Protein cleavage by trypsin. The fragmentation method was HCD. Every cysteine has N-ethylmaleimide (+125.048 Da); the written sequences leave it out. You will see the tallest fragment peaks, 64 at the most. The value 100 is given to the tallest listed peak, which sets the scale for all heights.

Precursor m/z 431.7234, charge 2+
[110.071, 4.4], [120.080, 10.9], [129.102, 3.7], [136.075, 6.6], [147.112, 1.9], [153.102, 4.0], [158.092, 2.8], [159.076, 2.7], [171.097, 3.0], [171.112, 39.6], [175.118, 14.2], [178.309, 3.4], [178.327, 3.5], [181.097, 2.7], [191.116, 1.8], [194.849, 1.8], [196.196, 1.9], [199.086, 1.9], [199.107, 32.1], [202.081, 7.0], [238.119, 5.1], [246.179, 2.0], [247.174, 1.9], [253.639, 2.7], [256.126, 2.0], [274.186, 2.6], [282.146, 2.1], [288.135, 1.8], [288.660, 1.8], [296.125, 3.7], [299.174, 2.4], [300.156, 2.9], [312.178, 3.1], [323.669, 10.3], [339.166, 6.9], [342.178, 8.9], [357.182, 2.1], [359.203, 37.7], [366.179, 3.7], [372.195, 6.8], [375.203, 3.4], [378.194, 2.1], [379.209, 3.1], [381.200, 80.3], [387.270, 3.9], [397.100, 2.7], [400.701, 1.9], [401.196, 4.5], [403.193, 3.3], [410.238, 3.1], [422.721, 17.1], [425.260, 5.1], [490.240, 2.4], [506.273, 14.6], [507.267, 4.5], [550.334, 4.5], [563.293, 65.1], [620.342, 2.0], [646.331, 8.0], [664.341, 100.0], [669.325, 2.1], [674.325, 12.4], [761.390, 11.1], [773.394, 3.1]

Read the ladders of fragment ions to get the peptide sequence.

A precursor at m/z 431.7234 with charge 2+ means a neutral mass of 861.432 Da.

y ions read from the C-terminal end; the starting point is water plus a proton (19.018):
y1 175.118: +156.100 = R
y3 359.203: +184.085 = perhaps P + S (order unknown)
y4 506.273: +147.070 = F
y5 563.293: +57.020 = G
y6 664.341: +101.048 = T
y7 761.390: +97.049 = P
Mass difference, last y ion to MH+: 101.05 = T

b-ion ladder, read starting at the N-terminus, from a single proton (1.007):
b2 199.107: +198.100 = perhaps P + T (order unknown)
b3 300.156: +101.049 = T
b4 357.182: +57.026 = G

Partial sequence: TPTGF[184.085 Da]R.

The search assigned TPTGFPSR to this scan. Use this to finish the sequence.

The gap of 184.085 is PS, calculated 184.085.
The whole peptide comes to 861.434 Da, against 861.432 measured.

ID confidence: 99%
Assignments:
y1: 175.118
y3: 359.203
y4: 506.273
y4^2: 253.639
y5: 563.293
y5^2: 282.146
y6: 664.341
y7: 761.390
y7^2: 381.200
b2: 199.107
b3: 300.156
b4: 357.182
y1-NH3: 158.092
y3-NH3: 342.178
y6-H2O: 646.331
y6-H2O^2: 323.669
y7-H2O^2: 372.195
b2-H2O: 181.097
b4-H2O: 339.166
a2: 171.112
precursor-H2O^2: 422.721
int(TG): 159.076
imm. F: 120.080